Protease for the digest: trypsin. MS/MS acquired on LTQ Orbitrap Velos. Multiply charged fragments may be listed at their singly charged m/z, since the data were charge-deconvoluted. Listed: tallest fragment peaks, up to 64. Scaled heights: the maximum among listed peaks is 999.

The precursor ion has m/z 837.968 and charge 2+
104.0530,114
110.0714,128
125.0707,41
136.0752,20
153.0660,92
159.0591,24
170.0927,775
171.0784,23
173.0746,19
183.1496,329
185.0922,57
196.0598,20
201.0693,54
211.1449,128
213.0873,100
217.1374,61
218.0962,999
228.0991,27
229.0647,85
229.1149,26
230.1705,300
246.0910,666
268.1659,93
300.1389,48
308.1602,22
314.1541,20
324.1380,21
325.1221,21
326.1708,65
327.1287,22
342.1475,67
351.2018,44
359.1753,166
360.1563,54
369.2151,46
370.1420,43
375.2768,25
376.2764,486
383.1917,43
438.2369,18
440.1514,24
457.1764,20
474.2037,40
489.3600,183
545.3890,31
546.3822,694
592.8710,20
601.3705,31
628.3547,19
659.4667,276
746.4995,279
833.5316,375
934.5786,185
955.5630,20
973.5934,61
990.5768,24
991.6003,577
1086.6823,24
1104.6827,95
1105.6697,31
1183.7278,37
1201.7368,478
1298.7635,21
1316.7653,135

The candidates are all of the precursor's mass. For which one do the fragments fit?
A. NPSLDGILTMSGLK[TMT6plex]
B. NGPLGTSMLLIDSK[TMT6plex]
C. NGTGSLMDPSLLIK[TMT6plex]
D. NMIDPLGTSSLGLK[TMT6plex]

(D)
b and y ions matched to peaks: 3 for A, 1 for B, 2 for C and 15 for D.

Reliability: firm, 99%
Peaks accounted for: {"218.0962": "a2", "546.3822": "y3", "246.0910": "b2", "991.6003": "y8", "376.2764": "y1", "1201.7368": "y10", "833.5316": "y6", "183.1496": "PL-28 internal", "230.1705": "whole tag", "746.4995": "y5", "659.4667": "y4", "934.5786": "y7", "489.3600": "y2", "359.1753": "b3", "1316.7653": "y11", "211.1449": "PL internal", "104.0530": "M immonium", "213.0873": "DP internal", "1104.6827": "y9", "268.1659": "PLG internal", "229.0647": "b2-17", "342.1475": "b3-17", "326.1708": "IDP internal", "973.5934": "y8-18", "185.0922": "DP-28 internal", "360.1563": "MID internal", "369.2151": "PLGT internal", "383.1917": "DPLG internal", "474.2037": "b4", "1183.7278": "y10-18", "601.3705": "y10^2+", "1086.6823": "y9-18", "1298.7635": "y11-18", "457.1764": "b4-17"}